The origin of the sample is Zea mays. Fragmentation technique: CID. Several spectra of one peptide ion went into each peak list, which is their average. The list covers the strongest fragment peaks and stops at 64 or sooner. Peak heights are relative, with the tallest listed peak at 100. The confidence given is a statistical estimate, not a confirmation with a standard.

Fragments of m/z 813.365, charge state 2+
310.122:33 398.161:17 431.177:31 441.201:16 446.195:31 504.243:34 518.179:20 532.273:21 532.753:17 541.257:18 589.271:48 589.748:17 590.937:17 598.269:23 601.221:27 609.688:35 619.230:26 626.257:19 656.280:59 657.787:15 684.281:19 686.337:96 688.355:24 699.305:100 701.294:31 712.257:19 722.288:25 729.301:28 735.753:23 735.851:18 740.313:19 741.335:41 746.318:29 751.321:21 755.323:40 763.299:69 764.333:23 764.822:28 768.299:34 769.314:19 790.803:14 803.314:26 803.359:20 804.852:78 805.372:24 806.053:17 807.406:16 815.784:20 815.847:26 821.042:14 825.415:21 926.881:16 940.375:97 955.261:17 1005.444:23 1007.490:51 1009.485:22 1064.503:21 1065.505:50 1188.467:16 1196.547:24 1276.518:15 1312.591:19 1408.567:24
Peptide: VESDMGPSHPGQADAK (99%)
Mods: none
Share of listed intensity explained: 44%
Order not shown by the fragments: V1-E2, S3-D4, P7-S8, Q12-D14
Peak annotations:
- y5, 532.273
- y6, 589.271
- y7, 686.337
- y10, 1007.490
- y10++, 504.243
- y11, 1064.503
- y11++, 532.753
- y12++, 598.269
- y14++, 699.305
- b4, 431.177
- b6, 619.230
- b8, 803.314
- b9, 940.375
- b14, 1408.567
- b15++, 740.313
- y8-H2O, 805.372
- y12-NH3++, 589.748
- y15-NH3++, 755.323
- b6-H2O, 601.221
- b13-NH3, 1276.518
- p-NH3++, 804.852